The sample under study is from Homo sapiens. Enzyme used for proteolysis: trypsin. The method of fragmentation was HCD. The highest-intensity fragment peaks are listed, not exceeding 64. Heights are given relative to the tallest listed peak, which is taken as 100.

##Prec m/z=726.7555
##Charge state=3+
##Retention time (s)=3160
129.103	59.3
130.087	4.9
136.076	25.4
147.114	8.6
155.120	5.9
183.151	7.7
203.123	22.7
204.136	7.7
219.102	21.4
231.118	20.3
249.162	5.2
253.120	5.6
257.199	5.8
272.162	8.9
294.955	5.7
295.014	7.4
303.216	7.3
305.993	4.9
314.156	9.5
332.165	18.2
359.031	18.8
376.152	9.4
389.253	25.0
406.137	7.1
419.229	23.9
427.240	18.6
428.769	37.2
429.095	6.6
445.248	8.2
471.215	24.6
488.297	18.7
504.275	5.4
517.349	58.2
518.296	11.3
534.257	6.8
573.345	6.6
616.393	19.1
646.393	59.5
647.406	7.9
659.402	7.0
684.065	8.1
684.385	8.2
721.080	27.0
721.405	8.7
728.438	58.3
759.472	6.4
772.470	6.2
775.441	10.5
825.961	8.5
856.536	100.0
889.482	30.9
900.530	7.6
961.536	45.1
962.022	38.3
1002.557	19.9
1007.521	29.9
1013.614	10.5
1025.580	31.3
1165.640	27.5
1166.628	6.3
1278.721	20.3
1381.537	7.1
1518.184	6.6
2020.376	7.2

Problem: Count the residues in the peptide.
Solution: The peptide is 19 residues long.

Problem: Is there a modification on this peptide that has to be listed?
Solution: No modification to report.

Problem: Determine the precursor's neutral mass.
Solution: A neutral mass of 2177.245 Da follows from (m/z − 1.00728) × 3.

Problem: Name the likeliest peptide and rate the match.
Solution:
1. KKSLAMLQLYINKLDSQGK, 0.99

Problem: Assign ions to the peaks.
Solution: 129.103 is b2^2 | 130.087 is y1-NH3 | 136.076 is Y immonium | 147.114 is y1 | 204.136 is y2 | 257.199 is b2 | 272.162 is internal-SLA | 419.229 is y4 | 445.248 is y8^2 | 534.257 is y5 | 659.402 is b6 | 721.080 is precursor-NH3^3 | 772.470 is b7 | 775.441 is y7 | 825.961 is y14^2 | 889.482 is y8 | 900.530 is b8 | 961.536 is y17^2 | 1002.557 is y9 | 1013.614 is b9 | 1025.580 is y18^2 | 1165.640 is y10 | 1278.721 is y11

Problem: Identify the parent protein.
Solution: Glomulin (GLMN, Q92990), residues 382 to 400.

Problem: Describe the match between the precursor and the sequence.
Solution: The m/z should be 726.7487 in theory, so the error is +9.4 ppm.

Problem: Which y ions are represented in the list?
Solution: y1, y2, y4, y5, y7, y8, y9, y10, y11, y14, y17 and y18.